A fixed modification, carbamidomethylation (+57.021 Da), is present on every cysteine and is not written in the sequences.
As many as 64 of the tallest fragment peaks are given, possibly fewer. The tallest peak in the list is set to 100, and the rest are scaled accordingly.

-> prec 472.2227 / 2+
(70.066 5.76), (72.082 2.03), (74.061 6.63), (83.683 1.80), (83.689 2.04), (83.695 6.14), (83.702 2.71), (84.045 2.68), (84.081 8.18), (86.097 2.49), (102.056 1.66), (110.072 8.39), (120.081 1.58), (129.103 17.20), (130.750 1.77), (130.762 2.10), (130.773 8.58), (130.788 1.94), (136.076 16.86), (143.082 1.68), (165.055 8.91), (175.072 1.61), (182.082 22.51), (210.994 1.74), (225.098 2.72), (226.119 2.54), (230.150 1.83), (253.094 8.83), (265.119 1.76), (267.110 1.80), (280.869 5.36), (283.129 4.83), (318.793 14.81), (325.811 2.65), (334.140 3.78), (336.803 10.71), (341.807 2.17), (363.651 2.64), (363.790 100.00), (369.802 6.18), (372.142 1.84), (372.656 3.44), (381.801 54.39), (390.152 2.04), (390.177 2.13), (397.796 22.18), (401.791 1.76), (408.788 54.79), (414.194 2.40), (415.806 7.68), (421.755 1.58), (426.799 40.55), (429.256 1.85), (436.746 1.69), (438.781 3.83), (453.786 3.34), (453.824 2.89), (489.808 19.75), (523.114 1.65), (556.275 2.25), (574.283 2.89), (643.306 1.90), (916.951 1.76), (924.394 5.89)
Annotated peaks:
182.082,y1 +Y
283.129,y2 +T
230.150,b2 +TK
574.283,b6
265.119,y2-H2O
556.275,b6-H2O
643.306,b7-H2O
74.061,a1
84.081,Imm-K-NH3
136.076,Imm-Y
Proposed peptides:
  TKADGTSTY [fairly high]
Modified residues: none | Formula: C39H62N10O17 | Monoisotopic mass: 942.4294 Da | Precursor error: +1.5 ppm | Share of listed intensity explained: 13% | Backbone bonds with an ion: 4 of 8 | From protein: E3 ubiquitin-protein ligase TRAF7 (TRAF7, Q6Q0C0) | Protein positions: 45-53 | Organism: Homo sapiens | Precursor neutral mass: 942.431 Da

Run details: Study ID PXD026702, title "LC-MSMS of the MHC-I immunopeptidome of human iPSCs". The sample originates from Homo sapiens. The study profiles MHC class I-presented peptides of human induced pluripotent stem cells to find pluripotency-associated peptides that could serve as shared tumor-specific antigens. Three iPSC lines were analysed either untreated or after interferon gamma treatment to raise MHC-I levels, each in two technical injections. Digestion enzyme: none used. The mass spectrometer was Q Exactive HF.